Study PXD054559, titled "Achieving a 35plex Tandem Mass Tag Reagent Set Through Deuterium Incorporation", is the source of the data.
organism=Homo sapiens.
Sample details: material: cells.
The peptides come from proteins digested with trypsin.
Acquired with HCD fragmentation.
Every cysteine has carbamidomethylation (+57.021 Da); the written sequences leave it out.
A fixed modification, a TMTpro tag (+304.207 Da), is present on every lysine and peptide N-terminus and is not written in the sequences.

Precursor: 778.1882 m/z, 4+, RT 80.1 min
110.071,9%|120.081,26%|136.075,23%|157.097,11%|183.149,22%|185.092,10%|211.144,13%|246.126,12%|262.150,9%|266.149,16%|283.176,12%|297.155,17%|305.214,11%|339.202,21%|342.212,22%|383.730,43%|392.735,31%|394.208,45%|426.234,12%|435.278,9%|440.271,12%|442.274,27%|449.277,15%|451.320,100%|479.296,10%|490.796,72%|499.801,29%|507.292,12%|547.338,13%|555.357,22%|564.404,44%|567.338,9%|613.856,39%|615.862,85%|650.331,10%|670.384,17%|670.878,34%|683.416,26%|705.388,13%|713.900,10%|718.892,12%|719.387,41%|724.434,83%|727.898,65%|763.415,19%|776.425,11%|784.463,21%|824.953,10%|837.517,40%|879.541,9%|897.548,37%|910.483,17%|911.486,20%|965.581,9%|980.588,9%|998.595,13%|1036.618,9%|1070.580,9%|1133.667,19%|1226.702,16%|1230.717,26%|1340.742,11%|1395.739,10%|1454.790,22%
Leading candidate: HLQTITLDNNPLQSPPAQICIK
Confidence: very strong, 99%
Mods: only the fixed ones
Molecular formula: C125[13C]14H231N33[15N]4O40S
Calculated mass: 3108.7251 Da
Explained intensity: 84%
Bond coverage: 18 of 21
Neutral mass: 3108.724 Da
Peak assignments:
110.07 imm H
157.10 internal SP-CO
183.15 internal PL-CO
185.09 internal SP
211.14 internal PL
266.15 internal PPA
297.16 internal PAQ
305.21 cleaved tag
339.20 internal PLQ
342.21 b3 2+
383.73 b4-H2O 2+
392.74 b4 2+
394.21 internal PPAQ
426.23 internal PLQS
440.27 b5-H2O 2+
442.27 b1
449.28 b5 2+
451.32 y1
490.80 b6-H2O 2+
499.80 b6 2+
507.29 internal PPAQI
547.34 b7-H2O 2+
555.36 b2
564.40 y2
567.34 y7 2+
613.86 b8 2+
615.86 y8 2+
670.88 b9 2+
683.42 b3
718.89 b10-H2O 2+
719.39 b10-NH3 2+
724.43 y3
727.90 b10 2+
776.43 b11 2+
784.46 b4
837.52 y4
879.54 b5-H2O
897.55 b5
965.58 y5
980.59 b6-H2O
998.60 b6
1036.62 y6
1133.67 y7
1226.70 b8
1230.72 y8
1340.74 b9
1454.79 b10